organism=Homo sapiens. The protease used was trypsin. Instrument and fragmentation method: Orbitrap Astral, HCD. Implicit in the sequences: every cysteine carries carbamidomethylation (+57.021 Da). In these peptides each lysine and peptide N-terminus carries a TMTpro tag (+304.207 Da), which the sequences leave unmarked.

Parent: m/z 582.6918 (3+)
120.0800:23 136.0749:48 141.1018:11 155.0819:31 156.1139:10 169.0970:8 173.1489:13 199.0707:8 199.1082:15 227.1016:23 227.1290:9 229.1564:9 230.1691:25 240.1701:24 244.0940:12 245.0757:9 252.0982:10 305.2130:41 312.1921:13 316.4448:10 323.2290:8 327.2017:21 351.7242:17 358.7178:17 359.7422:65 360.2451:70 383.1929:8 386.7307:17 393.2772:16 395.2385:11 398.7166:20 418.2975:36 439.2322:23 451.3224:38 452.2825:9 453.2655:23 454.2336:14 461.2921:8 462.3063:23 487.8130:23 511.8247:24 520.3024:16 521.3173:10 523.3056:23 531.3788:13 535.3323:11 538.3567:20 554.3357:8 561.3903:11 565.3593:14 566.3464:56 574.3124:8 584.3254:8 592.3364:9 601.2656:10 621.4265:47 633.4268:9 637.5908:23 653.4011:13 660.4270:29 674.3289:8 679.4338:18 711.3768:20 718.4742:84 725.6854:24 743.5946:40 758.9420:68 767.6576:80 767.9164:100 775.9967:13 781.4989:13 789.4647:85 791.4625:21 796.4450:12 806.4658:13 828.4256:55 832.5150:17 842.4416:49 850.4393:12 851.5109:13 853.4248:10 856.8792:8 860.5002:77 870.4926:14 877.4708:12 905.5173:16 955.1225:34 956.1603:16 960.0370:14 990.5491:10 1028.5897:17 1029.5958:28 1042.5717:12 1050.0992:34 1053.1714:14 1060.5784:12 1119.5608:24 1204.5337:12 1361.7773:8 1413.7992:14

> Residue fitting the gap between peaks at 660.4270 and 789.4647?
Difference 129.0377, in line with glutamate (E) (residue mass 129.0426).

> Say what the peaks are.
305.2130: intact tag | 359.7422: y4++ | 418.2975: b1 | 451.3224: y1 | 531.3788: b2 | 621.4265: y3 | 660.4270: b3 | 718.4742: y4 | 789.4647: b4 | 860.5002: b5 | 1028.5897: b7

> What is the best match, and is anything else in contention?
IIEEAPAPGIK (very high)

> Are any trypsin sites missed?
None were missed.